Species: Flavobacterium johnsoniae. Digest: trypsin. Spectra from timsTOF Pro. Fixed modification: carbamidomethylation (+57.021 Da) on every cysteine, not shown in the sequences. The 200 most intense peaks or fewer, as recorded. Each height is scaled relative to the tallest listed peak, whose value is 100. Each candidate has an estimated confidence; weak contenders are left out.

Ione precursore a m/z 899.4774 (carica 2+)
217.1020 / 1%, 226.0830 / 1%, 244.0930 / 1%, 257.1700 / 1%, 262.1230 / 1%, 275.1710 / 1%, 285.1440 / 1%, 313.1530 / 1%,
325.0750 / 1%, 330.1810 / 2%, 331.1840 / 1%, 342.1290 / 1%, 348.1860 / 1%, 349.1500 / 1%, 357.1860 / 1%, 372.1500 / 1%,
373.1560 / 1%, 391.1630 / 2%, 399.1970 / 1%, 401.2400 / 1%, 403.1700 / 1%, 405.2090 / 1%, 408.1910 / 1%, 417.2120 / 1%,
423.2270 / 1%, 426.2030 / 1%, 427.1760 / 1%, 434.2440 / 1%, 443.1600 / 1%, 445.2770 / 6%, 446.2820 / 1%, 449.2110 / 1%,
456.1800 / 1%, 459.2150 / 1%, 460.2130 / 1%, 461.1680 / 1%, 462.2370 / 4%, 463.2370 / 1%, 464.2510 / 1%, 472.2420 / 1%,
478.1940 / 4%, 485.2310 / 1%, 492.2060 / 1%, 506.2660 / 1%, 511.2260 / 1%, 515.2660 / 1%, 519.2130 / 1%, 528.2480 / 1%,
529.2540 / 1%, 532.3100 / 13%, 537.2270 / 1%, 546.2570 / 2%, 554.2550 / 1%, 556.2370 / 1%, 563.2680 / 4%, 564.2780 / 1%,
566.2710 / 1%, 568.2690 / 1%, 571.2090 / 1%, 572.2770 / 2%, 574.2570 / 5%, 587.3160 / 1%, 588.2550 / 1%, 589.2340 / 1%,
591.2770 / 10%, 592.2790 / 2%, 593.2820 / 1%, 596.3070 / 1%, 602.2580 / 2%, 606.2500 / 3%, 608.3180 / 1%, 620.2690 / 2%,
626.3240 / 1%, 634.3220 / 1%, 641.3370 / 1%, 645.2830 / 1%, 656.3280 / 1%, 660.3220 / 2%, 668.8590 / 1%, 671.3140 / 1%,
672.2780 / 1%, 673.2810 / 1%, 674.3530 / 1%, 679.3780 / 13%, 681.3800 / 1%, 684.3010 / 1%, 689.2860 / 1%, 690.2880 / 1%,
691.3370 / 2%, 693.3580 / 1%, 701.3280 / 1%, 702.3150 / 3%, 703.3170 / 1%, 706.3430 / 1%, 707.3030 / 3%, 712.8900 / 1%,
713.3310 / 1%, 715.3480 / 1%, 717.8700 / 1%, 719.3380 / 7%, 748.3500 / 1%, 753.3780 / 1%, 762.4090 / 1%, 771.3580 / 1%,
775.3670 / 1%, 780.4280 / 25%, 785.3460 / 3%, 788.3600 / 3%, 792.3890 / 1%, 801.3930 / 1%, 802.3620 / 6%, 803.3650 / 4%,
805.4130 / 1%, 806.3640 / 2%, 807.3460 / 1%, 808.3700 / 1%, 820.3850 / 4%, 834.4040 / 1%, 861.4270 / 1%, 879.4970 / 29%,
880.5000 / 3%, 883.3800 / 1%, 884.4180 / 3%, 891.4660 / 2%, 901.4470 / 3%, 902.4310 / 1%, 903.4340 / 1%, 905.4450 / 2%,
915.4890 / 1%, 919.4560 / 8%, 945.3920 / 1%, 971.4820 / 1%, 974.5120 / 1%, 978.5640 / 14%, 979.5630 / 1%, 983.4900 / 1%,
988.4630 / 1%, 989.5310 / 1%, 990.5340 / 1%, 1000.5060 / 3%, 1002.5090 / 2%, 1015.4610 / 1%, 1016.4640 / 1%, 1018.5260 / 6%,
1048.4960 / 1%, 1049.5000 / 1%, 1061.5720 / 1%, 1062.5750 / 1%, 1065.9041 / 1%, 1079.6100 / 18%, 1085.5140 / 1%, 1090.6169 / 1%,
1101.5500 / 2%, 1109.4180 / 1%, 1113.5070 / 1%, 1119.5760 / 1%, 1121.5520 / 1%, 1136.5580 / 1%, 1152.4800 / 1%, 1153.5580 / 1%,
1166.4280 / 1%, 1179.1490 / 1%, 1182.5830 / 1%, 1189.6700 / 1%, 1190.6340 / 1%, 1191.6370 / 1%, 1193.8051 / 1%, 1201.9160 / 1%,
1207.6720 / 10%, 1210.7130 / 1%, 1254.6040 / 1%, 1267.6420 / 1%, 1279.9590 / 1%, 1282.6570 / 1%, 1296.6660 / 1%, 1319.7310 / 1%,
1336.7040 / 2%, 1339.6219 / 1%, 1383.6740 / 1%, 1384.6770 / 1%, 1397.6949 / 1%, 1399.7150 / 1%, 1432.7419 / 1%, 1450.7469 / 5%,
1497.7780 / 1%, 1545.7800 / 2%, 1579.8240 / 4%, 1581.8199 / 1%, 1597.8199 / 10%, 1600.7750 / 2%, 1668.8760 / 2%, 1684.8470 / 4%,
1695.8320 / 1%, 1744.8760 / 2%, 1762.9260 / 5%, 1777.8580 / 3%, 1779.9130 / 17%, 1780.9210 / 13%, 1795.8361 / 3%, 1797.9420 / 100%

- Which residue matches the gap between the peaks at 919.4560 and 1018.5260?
  They sit 99.0700 apart, and that matches valine (V) (residue mass 99.0684).

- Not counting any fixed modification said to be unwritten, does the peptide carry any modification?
  No, there is none to report.

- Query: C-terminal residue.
  Lysine [K].

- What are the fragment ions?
  275.1710 y2, 445.2770 y4, 532.3100 y5, 679.3780 y6, 780.4280 y7, 879.4970 y8, 978.5640 y9, 1079.6100 y10, 1207.6720 y11, 1336.7040 y12, 668.8590 y12++, 1450.7469 y13, 1597.8199 y14, 1684.8470 y15, 462.2370 b4, 591.2770 b5, 719.3380 b6, 820.3850 b7, 919.4560 b8, 1018.5260 b9, 1119.5760 b10, 762.4090 y7-H2O, 1189.6700 y11-H2O, 1190.6340 y11-NH3, 1432.7419 y13-H2O, 1579.8240 y14-H2O, 330.1810 b3-H2O, 574.2570 b5-NH3, 701.3280 b6-H2O, 702.3150 b6-NH3, 901.4470 b8-H2O, 902.4310 b8-NH3, 1000.5060 b9-H2O, 1101.5500 b10-H2O, 434.2440 a4, 792.3890 a7, 990.5340 a9, 1797.9420 prec, 226.0830 internal-NE-H2O, 244.0930 internal-NE, 349.1500 internal-SFN, 372.1500 internal-NEQ, 391.1630 internal-FNE, 401.2400 internal-TVVT, 478.1940 internal-SFNE, 331.1840 b3-H2O isotope, 373.1560 internal-NEQ isotope, 446.2820 y4 isotope, 463.2370 b4 isotope, 592.2790 b5 isotope, 593.2820 b5 2nd isotope, 703.3170 b6-NH3 isotope, 880.5000 y8 isotope, 979.5630 y9 isotope, 1191.6370 y11-NH3 isotope

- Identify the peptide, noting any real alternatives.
    ISFNEQTVVTFSGLQK: confident, 99%

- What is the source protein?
  Outer membrane protein assembly factor BamA (BKM63_09440, A0A1J7BTF1), residues 72 to 87 (not unique: other genes encoding it, 1).

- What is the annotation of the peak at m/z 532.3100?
  The signal at m/z 532.3100 corresponds to y5, namely the last 5 residues (SGLQK), charge 1+.

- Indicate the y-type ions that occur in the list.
  y2, y4, y5, y6, y7, y8, y9, y10, y11, y12, y13, y14 and y15.

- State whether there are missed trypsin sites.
  No.